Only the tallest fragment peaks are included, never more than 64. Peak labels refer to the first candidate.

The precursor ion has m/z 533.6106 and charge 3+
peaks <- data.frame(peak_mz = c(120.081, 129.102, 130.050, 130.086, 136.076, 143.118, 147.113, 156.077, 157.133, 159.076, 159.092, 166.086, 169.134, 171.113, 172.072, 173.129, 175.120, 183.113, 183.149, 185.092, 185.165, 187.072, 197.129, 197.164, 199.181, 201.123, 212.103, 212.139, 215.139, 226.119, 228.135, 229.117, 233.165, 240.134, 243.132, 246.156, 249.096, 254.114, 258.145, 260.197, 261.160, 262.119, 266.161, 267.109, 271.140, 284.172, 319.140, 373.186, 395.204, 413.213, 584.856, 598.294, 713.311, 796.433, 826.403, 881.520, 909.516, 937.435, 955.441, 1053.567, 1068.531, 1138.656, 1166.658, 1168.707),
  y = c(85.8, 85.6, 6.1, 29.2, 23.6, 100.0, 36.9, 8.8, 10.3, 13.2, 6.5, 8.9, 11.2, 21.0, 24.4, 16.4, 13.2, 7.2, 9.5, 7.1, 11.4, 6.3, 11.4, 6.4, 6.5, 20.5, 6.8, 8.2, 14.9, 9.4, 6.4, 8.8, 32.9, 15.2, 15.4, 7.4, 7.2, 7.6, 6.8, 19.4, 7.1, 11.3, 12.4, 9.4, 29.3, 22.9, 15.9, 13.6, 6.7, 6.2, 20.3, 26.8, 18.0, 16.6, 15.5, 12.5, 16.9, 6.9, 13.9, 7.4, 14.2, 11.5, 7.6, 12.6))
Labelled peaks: 147.11 = y(1) | 284.17 = y(2) | 413.21 = y(3) | 271.14 = y(4)++ | 598.29 = y(5) | 826.40 = y(7) | 955.44 = y(8) | 1068.53 = y(9) | 261.16 = b(2) | 129.10 = y(1)-H2O | 130.09 = y(1)-NH3 | 266.16 = y(2)-H2O | 395.20 = y(3)-H2O | 937.44 = y(8)-H2O | 233.17 = a(2) | 319.14 = int(FNG) | 120.08 = imm F
Ranked matches:
1. IFNGVIEIDGQEHK: firm
Error: -0.0 ppm
Explained intensity: 41%
Bond coverage: 9 of 13
Residues the ladder does not order: I1-F2, N3-V5, I8-D9

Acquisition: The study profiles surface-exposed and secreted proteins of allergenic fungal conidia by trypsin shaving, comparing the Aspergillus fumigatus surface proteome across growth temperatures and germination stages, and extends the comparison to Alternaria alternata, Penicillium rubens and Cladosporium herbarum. Conditions of this sample: organism: Alternaria alternata; material: resting conidia. For digestion, trypsin was used. Acquisition instrument: Q Exactive.